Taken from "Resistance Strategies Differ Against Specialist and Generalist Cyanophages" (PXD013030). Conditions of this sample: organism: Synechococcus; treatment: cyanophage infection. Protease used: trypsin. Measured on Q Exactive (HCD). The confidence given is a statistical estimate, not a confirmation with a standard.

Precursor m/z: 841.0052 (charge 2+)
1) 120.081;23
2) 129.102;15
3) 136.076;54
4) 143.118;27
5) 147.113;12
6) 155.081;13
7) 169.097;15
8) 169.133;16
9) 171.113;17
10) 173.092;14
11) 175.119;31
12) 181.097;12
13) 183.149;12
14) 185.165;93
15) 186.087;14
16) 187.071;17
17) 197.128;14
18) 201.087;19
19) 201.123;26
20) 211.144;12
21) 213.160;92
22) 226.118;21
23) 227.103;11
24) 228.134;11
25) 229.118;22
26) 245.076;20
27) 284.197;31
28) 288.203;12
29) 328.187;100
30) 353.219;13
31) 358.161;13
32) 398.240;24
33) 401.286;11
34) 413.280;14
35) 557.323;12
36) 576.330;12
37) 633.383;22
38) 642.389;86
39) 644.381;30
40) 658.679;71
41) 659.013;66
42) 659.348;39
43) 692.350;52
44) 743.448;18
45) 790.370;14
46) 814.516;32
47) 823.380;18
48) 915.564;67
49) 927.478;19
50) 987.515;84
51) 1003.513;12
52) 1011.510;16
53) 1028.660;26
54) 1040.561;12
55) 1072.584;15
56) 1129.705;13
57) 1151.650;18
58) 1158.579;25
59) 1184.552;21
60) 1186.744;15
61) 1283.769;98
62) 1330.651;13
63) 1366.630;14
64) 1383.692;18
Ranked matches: {"IVANPGTITGSIGVIIR": "weak", "IVANPGTITGSIGVILR": "weak"}
Mass alone cannot separate the I and L versions.
Precursor neutral mass: 1679.996 Da
Labelled peaks (best match): 175.119 y1, 288.203 y2, 401.286 y3, 814.516 y8, 915.564 y9, 1028.660 y10, 1129.705 y11, 1283.769 y13, 642.389 y13²⁺, 213.160 b2, 284.197 b3, 398.240 b4, 633.383 y13-H2O²⁺, 185.165 a2